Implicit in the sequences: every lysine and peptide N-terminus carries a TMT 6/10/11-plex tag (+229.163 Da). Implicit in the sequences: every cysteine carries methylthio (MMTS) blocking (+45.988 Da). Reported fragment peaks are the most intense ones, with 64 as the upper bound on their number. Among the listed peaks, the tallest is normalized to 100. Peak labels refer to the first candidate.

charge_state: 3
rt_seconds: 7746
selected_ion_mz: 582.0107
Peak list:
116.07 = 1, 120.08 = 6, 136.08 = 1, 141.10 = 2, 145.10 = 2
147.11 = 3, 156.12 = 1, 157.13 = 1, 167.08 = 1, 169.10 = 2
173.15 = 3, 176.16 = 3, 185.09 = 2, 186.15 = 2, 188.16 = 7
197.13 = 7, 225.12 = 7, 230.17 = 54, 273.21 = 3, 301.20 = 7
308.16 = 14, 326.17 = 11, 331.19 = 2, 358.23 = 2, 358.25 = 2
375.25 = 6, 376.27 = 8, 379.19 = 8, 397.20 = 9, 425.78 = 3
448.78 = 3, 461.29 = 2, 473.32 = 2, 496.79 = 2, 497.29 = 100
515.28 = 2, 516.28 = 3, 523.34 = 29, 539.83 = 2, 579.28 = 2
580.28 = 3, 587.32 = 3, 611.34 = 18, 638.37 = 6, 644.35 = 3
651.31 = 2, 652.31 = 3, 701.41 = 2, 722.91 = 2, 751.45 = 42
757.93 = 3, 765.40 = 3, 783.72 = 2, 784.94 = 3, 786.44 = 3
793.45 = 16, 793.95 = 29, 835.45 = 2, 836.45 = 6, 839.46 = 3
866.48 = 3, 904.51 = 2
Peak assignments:
- y1, 376.27
- y2, 523.34
- y3, 638.37
- y4, 751.45
- y5, 866.48
- y6^2+, 515.28
- b1, 301.20
- b2, 358.23
- b3^2+, 358.25
- b5^2+, 497.29
- b7^2+, 611.34
- a1, 273.21
- F immonium, 120.08
- Y immonium, 136.08
- tag ion, 230.17
Putative peptide: AGKYDLDFK
Probability: 99%
Calculated mass: 1743.0176 Da
Precursor error: -4.2 ppm
Backbone bonds with an ion: 8 of 8
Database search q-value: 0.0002

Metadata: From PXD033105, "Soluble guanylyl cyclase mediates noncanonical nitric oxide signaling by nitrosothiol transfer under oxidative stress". The study covers Mus musculus and Rattus norvegicus. Protease used: trypsin. For these measurements the instrument was Q Exactive HF.